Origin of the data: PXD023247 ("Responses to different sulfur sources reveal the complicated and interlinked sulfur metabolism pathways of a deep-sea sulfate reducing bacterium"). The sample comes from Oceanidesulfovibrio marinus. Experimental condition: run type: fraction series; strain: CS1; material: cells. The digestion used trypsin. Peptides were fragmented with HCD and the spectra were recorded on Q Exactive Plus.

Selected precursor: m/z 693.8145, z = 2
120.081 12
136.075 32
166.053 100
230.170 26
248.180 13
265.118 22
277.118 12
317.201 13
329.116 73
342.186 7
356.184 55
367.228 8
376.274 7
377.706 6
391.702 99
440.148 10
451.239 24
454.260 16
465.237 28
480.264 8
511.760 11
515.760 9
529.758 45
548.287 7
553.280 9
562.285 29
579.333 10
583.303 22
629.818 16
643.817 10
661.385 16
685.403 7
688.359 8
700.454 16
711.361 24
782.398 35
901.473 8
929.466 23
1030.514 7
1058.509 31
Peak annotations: 166.05 [y1], 329.12 [y2], 317.20 [b1], 454.26 [b2], 583.30 [b3], 711.36 [b4], 356.18 [b4(2+)], 782.40 [b5], 391.70 [b5(2+)], 929.47 [b6], 465.24 [b6(2+)], 1058.51 [b7], 529.76 [b7(2+)], 265.12 [y2-CH4SO], 440.15 [y3-H2O], 901.47 [a6], 1030.51 [a7], 277.12 [FE internal], 120.08 [imm(F)], 136.08 [imm(Y)], 230.17 [cleaved tag]
ID: [TMT6plex]-SHEQAFEYM[Oxidation] [near certain]
Modified residues: a TMT 6/10/11-plex tag on the N-terminus and oxidation on M9; Intensity explained: 76%; Bond coverage: 8 of 8; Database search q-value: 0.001; Protein's organism: Oceanidesulfovibrio marinus; Observed mass: 1385.614 Da; Termini: one end was not made by the enzyme; Order taken from the database: none